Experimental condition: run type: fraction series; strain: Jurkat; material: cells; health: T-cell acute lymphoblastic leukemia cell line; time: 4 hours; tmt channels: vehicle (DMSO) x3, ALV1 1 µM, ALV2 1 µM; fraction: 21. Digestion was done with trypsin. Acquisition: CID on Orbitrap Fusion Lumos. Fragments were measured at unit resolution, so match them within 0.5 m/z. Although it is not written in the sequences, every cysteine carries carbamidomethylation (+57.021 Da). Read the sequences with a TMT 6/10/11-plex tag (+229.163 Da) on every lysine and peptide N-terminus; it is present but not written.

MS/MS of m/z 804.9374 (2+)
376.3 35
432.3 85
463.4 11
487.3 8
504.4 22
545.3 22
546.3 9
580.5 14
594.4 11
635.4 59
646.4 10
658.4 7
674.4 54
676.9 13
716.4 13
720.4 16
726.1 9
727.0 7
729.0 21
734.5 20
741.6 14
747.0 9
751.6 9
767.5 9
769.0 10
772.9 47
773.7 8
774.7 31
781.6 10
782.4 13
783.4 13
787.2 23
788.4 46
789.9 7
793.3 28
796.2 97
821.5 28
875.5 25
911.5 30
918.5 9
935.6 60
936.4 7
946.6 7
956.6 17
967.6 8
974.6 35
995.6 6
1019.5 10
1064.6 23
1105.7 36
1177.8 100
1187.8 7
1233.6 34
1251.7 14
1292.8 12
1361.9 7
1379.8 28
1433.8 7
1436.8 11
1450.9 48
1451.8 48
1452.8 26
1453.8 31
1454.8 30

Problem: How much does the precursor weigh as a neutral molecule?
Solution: The calculation (m/z − 1.00728) × 2 returns 1607.860 Da.

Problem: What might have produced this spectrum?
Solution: SDLENSVMQK (99%)

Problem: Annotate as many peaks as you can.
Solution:
376.3 y1
432.3 b2
487.3 y2-17
504.4 y2
545.3 b3
546.3 b3+i
580.5 y8-18(2+)
635.4 y3
646.4 a4
674.4 b4
716.4 y4-18
734.5 y4
788.4 b5
796.2 precursor-18(2+)
821.5 y5
875.5 b6
918.5 y6-17
935.6 y6
936.4 y6+i
946.6 a7
956.6 b7-18
974.6 b7
1064.6 y7
1105.7 b8
1177.8 y8
1233.6 b9
1292.8 y9

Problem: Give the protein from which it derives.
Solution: BEN domain-containing protein 5 (BEND5, Q7L4P6), residues 79 to 88.

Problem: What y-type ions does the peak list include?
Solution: y1, y2, y3, y4, y5, y6, y7, y8 and y9.

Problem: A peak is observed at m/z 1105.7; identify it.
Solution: The peak at m/z 1105.7 is assigned to b8, which represents the first 8 residues (SDLENSVM), charge 1+.